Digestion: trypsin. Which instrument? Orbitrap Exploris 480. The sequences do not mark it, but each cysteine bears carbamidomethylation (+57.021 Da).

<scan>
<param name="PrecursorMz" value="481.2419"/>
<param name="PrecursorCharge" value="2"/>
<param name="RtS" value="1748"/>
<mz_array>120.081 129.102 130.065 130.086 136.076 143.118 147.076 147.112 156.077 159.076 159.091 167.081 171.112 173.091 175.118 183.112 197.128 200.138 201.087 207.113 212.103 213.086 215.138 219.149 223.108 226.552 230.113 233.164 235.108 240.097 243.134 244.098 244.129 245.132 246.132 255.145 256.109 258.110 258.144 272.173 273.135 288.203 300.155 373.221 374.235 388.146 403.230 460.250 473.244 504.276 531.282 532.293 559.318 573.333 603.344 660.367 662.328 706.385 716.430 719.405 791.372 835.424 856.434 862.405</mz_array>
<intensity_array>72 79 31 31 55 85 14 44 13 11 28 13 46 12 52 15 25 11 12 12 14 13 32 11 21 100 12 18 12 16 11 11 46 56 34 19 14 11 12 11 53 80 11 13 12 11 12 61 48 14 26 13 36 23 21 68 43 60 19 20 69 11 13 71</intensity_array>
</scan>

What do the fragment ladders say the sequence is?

A neutral mass of 960.469 Da follows from the precursor at m/z 481.2419 with charge 2+.

y series, read from the C-terminus, beginning at water plus a proton (19.018):
y1 175.118: +156.100 = R
y2 288.203: +113.085 = L/I
y3 403.230: +115.027 = D
y4 531.282: +128.052 = Q
y5 662.328: +131.046 = M
y6 791.372: +129.044 = E
y7 862.405: +71.033 = A
Between the last y ion and the whole peptide (MH+): 99.07 = V

b series | from N-terminus | start H+ (1.007):
b2 171.112: +170.105 = a gap (could be A + V, or G + L/I, in either order)
b3 300.155: +129.043 = E

Calculated mass 960.470 Da; matched peptide VAEMQDIR. Telling L from I takes more than these masses.

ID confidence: 99%
Annotated peaks: {"175.12": "y1", "288.20": "y2", "403.23": "y3", "531.28": "y4", "662.33": "y5", "791.37": "y6", "862.41": "y7", "171.11": "b2", "300.16": "b3", "143.12": "a2"}